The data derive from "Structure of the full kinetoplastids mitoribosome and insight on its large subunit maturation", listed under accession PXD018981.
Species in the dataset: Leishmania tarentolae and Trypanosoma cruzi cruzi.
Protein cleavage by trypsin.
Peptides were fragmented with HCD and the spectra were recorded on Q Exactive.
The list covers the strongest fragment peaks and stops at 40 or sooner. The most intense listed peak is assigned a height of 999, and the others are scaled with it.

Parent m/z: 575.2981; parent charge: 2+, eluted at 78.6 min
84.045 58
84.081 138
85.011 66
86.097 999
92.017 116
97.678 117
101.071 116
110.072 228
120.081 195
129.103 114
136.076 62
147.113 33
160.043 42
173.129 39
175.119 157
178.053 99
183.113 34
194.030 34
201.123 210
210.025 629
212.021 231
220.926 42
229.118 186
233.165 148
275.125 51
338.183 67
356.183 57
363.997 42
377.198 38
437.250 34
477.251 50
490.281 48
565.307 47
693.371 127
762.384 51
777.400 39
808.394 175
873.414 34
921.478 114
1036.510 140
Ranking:
1) IDIDQQVYR - 0.99
PTMs: none
Molecular formula: C50H80N14O17
Precursor error: -0.8 ppm
Intensity explained: 48%
Protein: P27 protein (LtaPh_2810500, A0A640KL16)
Location: 153-161
Organism: Leishmania tarentolae
Peak annotations:
mz,ion
84.045,imm. Q-NH3
86.097,imm. L/I
101.071,imm. Q
136.076,imm. Y
175.119,y1+
201.123,a2+
229.118,b2+
338.183,y2+
437.250,y3+
565.307,y4+
693.371,y5+
808.394,y6+
921.478,y7+
1036.510,y8+